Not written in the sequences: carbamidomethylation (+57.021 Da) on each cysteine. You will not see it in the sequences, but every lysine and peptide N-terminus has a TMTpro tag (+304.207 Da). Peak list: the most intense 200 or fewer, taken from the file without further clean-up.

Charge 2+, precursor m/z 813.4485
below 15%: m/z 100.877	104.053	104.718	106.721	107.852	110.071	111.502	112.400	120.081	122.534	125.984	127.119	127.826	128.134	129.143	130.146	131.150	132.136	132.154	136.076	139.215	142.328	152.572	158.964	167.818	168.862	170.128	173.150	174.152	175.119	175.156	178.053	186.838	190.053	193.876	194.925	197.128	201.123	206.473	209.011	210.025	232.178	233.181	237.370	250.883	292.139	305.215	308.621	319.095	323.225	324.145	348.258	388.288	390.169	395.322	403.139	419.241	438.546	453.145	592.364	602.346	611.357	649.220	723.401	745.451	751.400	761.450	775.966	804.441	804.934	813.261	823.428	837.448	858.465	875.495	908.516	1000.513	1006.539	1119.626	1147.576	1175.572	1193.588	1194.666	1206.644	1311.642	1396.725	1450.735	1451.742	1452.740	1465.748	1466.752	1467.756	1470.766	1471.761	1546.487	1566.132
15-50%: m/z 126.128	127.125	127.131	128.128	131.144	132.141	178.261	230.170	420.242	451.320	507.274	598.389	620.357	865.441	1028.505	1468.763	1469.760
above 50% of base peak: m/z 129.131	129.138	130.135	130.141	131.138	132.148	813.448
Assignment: DSIMNYFK (prob. 0.99)
Mods: only the fixed ones
Molecular formula: C62[13C]14H118N12[15N]4O20S
Theoretical neutral mass: 1624.8780 Da
Intensity explained: 80%
Protein: Peroxisomal carnitine O-octanoyltransferase (Crot, Q9DC50)
Residues: 174-181
Measured neutral mass: 1624.882 Da
Ions assigned: 129.138: reporter ion | 130.135: reporter ion | 129.131: reporter ion | 130.141: reporter ion | 131.138: reporter ion | 813.448: prec++ | 132.148: reporter ion | 131.144: reporter ion | 127.125: reporter ion | 126.128: reporter ion | 128.128: reporter ion | 132.141: reporter ion | 127.131: reporter ion | 865.441: b5 | 451.320: y1 | 420.242: b1 | 1028.505: b6 | 620.357: b3 | 598.389: y2 | 507.274: b2 | 875.495: y4 | 1006.539: y5 | 751.400: b4 | 761.450: y3 | 305.215: cleaved tag | 1206.644: y7 | 592.364: a3 | 1000.513: a6 | 1175.572: b7 | 136.076: Imm-Y | 804.934: prec-NH3++ | 1147.576: a7 | 128.134: reporter ion | 120.081: Imm-F | 837.448: a5 | 1119.626: y6 | 132.154: reporter ion | 858.465: y4-NH3 | 129.143: reporter ion | 132.136: reporter ion | 602.346: b3-H2O | 804.441: prec-H2O++ | 127.119: reporter ion | 723.401: a4 | 201.123: SI internal | 104.053: Imm-M | 130.146: reporter ion | 131.150: reporter ion

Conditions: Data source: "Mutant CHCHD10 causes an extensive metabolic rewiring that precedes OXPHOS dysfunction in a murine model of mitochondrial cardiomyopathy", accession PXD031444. Sample organism: Mus musculus. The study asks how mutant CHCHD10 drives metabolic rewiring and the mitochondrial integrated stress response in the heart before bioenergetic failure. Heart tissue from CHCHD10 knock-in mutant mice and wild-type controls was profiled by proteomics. Sample conditions: material: heart. Protein digestion was performed with trypsin. For these measurements the instrument was Orbitrap Fusion Lumos and fragmentation was done by HCD.